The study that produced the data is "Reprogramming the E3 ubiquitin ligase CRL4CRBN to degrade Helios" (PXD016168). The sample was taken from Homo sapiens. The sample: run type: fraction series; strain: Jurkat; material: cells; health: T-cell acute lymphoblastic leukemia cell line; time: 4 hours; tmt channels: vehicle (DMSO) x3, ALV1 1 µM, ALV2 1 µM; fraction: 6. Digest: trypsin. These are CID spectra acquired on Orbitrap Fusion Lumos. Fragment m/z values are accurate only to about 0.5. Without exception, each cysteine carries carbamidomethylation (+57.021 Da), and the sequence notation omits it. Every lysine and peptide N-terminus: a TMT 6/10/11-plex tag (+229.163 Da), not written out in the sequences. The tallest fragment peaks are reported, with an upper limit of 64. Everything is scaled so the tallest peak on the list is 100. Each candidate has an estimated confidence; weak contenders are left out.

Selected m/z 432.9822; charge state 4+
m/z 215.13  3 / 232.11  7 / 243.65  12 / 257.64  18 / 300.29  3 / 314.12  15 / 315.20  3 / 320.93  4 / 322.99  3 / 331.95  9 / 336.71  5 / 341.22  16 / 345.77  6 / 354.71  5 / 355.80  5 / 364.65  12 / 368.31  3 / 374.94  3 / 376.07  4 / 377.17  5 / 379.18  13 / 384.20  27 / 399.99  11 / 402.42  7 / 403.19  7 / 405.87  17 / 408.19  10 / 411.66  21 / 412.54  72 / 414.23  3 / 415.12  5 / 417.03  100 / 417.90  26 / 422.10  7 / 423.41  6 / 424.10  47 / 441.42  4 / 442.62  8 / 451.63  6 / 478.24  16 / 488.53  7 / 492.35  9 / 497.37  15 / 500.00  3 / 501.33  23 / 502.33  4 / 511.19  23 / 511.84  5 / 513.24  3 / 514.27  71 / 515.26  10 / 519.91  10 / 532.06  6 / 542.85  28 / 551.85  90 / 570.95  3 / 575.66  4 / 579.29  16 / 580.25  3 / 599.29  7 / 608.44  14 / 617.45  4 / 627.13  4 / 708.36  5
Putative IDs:
  FHITVGHETVM[+15.9949]GR, 0.99
Chemical formula: C73[13C]4H122N21[15N]O21S
Calculated mass: 1727.8980 Da
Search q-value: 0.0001
Source protein: Selenocysteine-specific elongation factor (EEFSEC, P57772)
Position in protein: 335-347
Organism: Homo sapiens
Stretches of unproven order: V5-H7, G12-R13
Fragment annotation:
m/z 215.13  3 (?) / 232.11  7 (y2+) / 243.65  12 (?) / 257.64  18 (b2++) / 300.29  3 (?) / 314.12  15 (b3++) / 315.20  3 (?) / 320.93  4 (?) / 322.99  3 (?) / 331.95  9 (?) / 336.71  5 (?) / 341.22  16 (?) / 345.77  6 (?) / 354.71  5 (y6++) / 355.80  5 (?) / 364.65  12 (b4++) / 368.31  3 (?) / 374.94  3 (?) / 376.07  4 (?) / 377.17  5 (b1+) / 379.18  13 (y3+) / 384.20  27 (?) / 399.99  11 (?) / 402.42  7 (?) / 403.19  7 (?) / 405.87  17 (?) / 408.19  10 (?) / 411.66  21 (?) / 412.54  72 (?) / 414.23  3 (?) / 415.12  5 (?) / 417.03  100 (?) / 417.90  26 (?) / 422.10  7 (?) / 423.41  6 (?) / 424.10  47 (?) / 441.42  4 (?) / 442.62  8 (?) / 451.63  6 (?) / 478.24  16 (y4+) / 488.53  7 (?) / 492.35  9 (?) / 497.37  15 (?) / 500.00  3 (?) / 501.33  23 (y9++) / 502.33  4 (?) / 511.19  23 (b7++) / 511.84  5 (?) / 513.24  3 (?) / 514.27  71 (b2+) / 515.26  10 (b2+ isotope) / 519.91  10 (?) / 532.06  6 (?) / 542.85  28 (?) / 551.85  90 (y10++) / 570.95  3 (?) / 575.66  4 (?) / 579.29  16 (y5+) / 580.25  3 (y5+ isotope) / 599.29  7 (?) / 608.44  14 (y11++) / 617.45  4 (?) / 627.13  4 (?) / 708.36  5 (y6+)